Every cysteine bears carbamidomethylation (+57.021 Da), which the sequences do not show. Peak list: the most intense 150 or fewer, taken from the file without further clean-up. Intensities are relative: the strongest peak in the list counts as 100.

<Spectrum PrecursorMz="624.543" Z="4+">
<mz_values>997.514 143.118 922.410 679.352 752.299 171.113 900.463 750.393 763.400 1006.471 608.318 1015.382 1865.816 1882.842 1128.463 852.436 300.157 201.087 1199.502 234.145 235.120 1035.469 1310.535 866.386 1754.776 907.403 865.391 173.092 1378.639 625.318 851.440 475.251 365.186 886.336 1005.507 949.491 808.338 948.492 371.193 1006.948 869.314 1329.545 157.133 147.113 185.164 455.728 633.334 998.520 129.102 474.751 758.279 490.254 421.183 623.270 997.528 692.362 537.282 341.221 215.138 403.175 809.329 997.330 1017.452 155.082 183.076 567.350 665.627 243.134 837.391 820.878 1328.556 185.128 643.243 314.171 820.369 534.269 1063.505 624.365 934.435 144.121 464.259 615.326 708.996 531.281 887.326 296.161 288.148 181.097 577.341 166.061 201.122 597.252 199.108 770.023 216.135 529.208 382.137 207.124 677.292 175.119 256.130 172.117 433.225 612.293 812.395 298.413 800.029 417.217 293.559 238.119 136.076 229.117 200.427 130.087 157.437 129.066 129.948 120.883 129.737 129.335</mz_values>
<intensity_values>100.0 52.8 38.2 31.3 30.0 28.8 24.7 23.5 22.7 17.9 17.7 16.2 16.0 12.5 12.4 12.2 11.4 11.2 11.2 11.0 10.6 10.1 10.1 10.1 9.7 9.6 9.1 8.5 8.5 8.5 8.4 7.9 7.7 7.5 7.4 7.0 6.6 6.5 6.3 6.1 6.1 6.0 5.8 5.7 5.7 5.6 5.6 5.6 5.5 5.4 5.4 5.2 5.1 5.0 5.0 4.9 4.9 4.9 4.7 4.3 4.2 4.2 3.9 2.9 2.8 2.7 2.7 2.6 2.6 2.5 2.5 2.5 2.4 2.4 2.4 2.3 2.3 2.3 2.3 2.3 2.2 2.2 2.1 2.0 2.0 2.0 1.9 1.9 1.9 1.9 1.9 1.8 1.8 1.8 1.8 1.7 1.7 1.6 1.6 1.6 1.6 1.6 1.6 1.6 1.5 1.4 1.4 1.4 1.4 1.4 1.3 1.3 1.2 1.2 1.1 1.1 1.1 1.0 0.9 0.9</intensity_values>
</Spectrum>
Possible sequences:
1. AVEALEQDNFHEDPHADLVMSK (prob. 99%)
Mods: none | Formula: C107H163N29O38S | Theoretical neutral mass: 2494.1435 Da | Intensity explained: 48% | Bond coverage: 16 of 21 | Observed mass: 2494.143 Da
Interpreted peaks:
147.113  y1
234.145  y2
365.186  y3
464.259  y4
577.341  y5
692.362  y6
763.400  y7
900.463  y8
997.514  y9
1378.639  y12
820.369  y14^2+
1754.776  y15
1882.842  y16
708.996  y18^3+
171.113  b2
300.157  b3
371.193  b4
129.102  y1-18
130.087  y1-17
216.135  y2-18
490.254  y9-18^2+
612.293  y11-18^2+
1865.816  y16-17
143.118  a2
157.133  internal-AL-28
173.092  internal-EA-28
183.076  internal-EA-18
185.128  internal-AL
201.087  internal-EA
201.122  internal-VE-28
207.124  internal-PH-28
215.138  internal-LE-28
229.117  internal-VE
235.120  internal-PH
243.134  internal-LE
296.161  internal-EAL-18
314.171  internal-EAL
382.137  internal-HED
421.183  internal-DPHA
529.208  internal-FHED
534.269  internal-PHADL
633.334  internal-PHADLV
144.121  a2 isotope
172.117  b2 isotope
998.520  y9 isotope

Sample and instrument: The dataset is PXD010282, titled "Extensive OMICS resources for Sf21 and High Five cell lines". Species listed for the study: Spodoptera frugiperda and Trichoplusia ni. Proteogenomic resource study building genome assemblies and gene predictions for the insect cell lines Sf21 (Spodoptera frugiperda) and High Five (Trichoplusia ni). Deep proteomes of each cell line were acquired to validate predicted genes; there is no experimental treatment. Sample conditions: strain: High Five; material: cells; extract: tryptic peptides, high pH reversed-phase prefractionated; method: MaxQuant Andromeda peak list, HCD FTMS. Protein cleavage by trypsin. These are deconvoluted peaks, so an ion of higher charge, the precursor included, can appear at its 1+ m/z.